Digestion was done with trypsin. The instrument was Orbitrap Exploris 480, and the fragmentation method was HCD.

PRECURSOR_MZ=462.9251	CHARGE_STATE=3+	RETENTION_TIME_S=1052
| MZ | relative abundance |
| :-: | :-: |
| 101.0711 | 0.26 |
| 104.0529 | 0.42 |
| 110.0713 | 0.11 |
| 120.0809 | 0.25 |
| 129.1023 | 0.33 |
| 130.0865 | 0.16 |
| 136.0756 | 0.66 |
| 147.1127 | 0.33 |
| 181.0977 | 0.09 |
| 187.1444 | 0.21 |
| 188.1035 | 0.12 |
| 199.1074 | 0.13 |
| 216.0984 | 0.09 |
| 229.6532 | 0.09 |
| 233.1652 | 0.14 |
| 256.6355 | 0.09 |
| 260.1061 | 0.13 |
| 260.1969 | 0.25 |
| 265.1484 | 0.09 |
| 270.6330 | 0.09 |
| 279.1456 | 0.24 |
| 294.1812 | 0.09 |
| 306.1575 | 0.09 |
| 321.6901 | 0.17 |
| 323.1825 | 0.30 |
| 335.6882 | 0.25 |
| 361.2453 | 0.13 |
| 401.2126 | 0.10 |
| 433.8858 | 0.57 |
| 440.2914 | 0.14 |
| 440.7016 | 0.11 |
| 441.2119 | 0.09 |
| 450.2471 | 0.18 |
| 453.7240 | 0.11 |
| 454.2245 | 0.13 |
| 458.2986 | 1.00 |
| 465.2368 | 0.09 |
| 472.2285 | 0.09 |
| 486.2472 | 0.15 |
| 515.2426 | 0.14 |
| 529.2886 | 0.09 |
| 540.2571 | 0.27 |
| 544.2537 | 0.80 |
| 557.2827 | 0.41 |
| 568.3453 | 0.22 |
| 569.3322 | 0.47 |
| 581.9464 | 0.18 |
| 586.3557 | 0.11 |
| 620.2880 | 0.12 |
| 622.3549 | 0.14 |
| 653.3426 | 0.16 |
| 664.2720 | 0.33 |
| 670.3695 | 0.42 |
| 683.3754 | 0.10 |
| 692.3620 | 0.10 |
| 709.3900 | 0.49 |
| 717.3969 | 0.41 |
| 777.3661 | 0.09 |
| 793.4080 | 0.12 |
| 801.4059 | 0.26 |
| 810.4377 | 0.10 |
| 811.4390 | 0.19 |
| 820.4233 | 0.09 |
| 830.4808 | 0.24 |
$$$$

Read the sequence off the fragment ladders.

Precursor neutral mass is 1385.753 Da (m/z 462.9251, charge state 3+).

y ions: C-terminus first, starting mass water plus a proton (19.018):
y1 147.1127: +128.0949 = K
y2 260.1969: +113.0842 = L/I
y3 361.2453: +101.0484 = T
y4 458.2986: +97.0533 = P
y5 586.3557: +128.0571 = Q
y6 717.3969: +131.0412 = M
y7 830.4808: +113.0839 = L/I
How far from the last y ion to MH+? 556.28 = an unresolved gap

b ions, from the N-terminus, starting at a proton (1.007):
b ion 323.1825: +322.1752 = an unresolved gap
b ion 486.2472: +163.0647 = Y
b ion 557.2827: +71.0355 = A
b ion 670.3695: +113.0868 = L/I
b ion 801.4059: +131.0364 = M

Partial sequence: <gap 322.1752>YALMQPTLK. I and L are not distinguished.

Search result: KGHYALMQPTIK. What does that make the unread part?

KGH weighs 322.175, for the gap of 322.1752.
The peptide's calculated mass is 1385.749 Da.

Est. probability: 99%
Peak annotations:
mz,ion
101.0711,imm Q
104.0529,imm M
110.0713,imm H
129.1023,y1-H2O
130.0865,y1-NH3
136.0756,imm Y
147.1127,y1
181.0977,PT-H2O internal
199.1074,PT internal
229.6532,y4²⁺
260.1061,MQ internal
260.1969,y2
270.6330,b5-NH3²⁺
279.1456,b5²⁺
306.1575,b3-NH3
323.1825,b3
335.6882,b6²⁺
361.2453,y3
401.2126,b7²⁺
440.2914,y4-H2O
458.2986,y4
465.2368,b8²⁺
486.2472,b4
529.2886,a5
540.2571,b5-NH3
557.2827,b5
568.3453,y5-H2O
569.3322,y5-NH3
586.3557,y5
653.3426,b6-NH3
670.3695,b6
717.3969,y6
801.4059,b7
830.4808,y7